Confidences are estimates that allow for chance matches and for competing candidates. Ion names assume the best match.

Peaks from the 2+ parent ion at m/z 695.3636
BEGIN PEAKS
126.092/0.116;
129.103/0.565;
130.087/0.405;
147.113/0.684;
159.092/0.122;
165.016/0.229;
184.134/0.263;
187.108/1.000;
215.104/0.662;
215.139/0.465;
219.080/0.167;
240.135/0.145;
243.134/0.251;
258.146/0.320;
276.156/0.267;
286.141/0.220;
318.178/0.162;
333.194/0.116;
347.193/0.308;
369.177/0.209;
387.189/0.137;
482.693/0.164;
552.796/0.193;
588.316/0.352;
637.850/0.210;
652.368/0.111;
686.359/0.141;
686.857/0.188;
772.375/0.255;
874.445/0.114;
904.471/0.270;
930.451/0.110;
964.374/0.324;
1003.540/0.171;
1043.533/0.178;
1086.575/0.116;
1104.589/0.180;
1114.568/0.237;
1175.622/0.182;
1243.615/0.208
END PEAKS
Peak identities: y1 (147.113); y2 (276.156); y3 (347.193); y7 (904.471); y8 (1003.540); y9 (1104.589); y9++ (552.796); y10 (1175.622); y10++ (588.316); y11++ (637.850); b2 (215.104); b3 (286.141); b4 (387.189); b8 (930.451); b9 (1043.533); b10 (1114.568); b11 (1243.615); y1-H2O (129.103); y1-NH3 (130.087); y9-H2O (1086.575); b4-H2O (369.177); a2 (187.108); a3 (258.146); precursor-H2O++ (686.359); precursor-NH3++ (686.857)
Possible identities:
- DVATVC(cam)RQLAEK (0.99)
Modified residues: carbamidomethylation on C6
Molecular formula: C57H100N18O20S
Monoisotopic mass: 1388.7082 Da
Precursor error: +3.2 ppm
Cleavages seen: 9 of 11
From protein: Methionine adenosyltransferase 2 subunit beta (MAT2B, Q9NZL9)
Organism: Homo sapiens
Precursor neutral mass: 1388.713 Da
Order not shown by the fragments: C6-Q8

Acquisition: The origin of the sample is Homo sapiens. The sample: method: Q Exactive, LC-MS/MS. Digestion was done with trypsin. Note that fragmentation was by HCD.